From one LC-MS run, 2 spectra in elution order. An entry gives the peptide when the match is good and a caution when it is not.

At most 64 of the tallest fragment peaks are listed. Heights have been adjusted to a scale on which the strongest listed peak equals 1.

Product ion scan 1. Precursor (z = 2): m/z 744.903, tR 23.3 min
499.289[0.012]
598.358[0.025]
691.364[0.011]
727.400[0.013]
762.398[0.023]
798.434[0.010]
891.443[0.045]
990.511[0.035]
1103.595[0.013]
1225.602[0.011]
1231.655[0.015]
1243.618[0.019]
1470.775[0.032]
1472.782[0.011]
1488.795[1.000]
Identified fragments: 691.364 is y6, 762.398 is y7, 891.443 is y8, 990.511 is y9, 1103.595 is y10, 1231.655 is y11, 499.289 is b4, 598.358 is b5, 727.400 is b6, 798.434 is b7, 1243.618 is b11, 1225.602 is b11-H2O, 1488.795 is parent
Candidate sequences:
* KEQLVEATNTEVK (0.75)
* none of these (0.25)

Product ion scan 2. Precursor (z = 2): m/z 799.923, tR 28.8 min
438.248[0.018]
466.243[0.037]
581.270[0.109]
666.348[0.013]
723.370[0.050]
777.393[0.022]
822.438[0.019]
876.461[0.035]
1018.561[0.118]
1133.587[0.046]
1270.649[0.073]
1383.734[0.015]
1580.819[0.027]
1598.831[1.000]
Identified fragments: 666.348 is y6, 723.370 is y7, 822.438 is y8, 1018.561 is y10, 1133.587 is y11, 1270.649 is y12, 1383.734 is y13, 466.243 is b5, 581.270 is b6, 777.393 is b8, 876.461 is b9, 438.248 is a5, 1598.831 is parent
Candidate sequences:
* SGALHDPVVGPSYTAK (0.90)
Theoretical neutral mass: 1597.8100 Da
Matched intensity: 98%

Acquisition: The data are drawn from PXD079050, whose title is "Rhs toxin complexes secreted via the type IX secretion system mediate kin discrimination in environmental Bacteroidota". organism=Chryseobacterium nematophagum. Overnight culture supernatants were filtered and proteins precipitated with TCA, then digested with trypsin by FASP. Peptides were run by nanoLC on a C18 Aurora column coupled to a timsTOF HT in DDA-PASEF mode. Recorded for this sample: material: culture supernatant (secreted proteins); genotype: wild type; time: overnight culture; extract: TCA precipitation. Proteins were cut into peptides with trypsin. Source instrument: timsTOF HT.